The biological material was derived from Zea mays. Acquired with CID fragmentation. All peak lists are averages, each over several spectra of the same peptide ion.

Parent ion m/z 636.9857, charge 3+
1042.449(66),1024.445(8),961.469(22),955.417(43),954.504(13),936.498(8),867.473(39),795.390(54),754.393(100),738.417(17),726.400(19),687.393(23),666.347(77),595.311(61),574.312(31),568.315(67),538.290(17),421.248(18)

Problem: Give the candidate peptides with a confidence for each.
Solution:
* HLAVFWISC[Carbamidomethyl]EAGTYVR 0.99

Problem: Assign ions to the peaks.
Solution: 421.25 is b4, 538.29 is y4, 568.32 is b5, 595.31 is y5, 666.35 is y6, 726.40 is a6, 754.39 is b6, 795.39 is y7, 867.47 is b7, 936.50 is b8-H2O, 954.50 is b8, 955.42 is y8, 1024.45 is y9-H2O, 1042.45 is y9